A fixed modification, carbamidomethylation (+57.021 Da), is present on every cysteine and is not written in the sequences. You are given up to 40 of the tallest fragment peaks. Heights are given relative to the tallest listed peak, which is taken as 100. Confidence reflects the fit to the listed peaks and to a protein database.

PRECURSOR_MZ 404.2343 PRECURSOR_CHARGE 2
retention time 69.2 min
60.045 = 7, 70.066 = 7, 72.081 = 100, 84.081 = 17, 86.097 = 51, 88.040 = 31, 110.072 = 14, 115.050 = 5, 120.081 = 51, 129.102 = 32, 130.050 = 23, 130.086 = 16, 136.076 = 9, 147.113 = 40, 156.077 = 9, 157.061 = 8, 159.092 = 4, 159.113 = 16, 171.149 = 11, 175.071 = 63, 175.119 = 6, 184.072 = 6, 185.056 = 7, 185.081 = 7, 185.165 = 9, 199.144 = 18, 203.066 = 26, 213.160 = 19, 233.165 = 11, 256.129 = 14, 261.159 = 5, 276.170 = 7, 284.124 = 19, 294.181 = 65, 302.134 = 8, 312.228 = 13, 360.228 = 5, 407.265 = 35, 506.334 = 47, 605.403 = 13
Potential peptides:
  DSVVLFK | very high
Mods: none
Calculated mass: 806.4538 Da
Intensity explained: 85%
Backbone bonds with an ion: 5 of 6
Neutral mass: 806.454 Da
Residues whose order the peaks leave open: D1-S2
Marked peaks: y1 147.113, y2 294.181, y3 407.265, y4 506.334, y5 605.403, b2 203.066, b3 302.134, y1-H2O 129.102, y1-NH3 130.086, y2-H2O 276.170, b2-H2O 185.056, b3-H2O 284.124, a1 88.040, a2 175.071, internal-VV-CO 171.149, internal-VL-CO 185.165, internal-VV 199.144, internal-VL 213.160, internal-LF-CO 233.165, internal-LF 261.159, internal-VVL 312.228, internal-VLF 360.228, immonium S 60.045, immonium V 72.081, immonium K-NH3 84.081, immonium L/I 86.097, immonium F 120.081

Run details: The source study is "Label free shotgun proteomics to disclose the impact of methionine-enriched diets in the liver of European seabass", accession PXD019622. Origin (species): Dicentrarchus labrax. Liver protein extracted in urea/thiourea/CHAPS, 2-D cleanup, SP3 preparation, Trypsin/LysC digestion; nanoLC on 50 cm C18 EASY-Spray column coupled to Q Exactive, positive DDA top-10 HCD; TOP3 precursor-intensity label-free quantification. Conditions of this sample: material: liver; time: 85 days of feeding. Peptides were produced with trypsin as the protease. For these measurements the instrument was Q Exactive.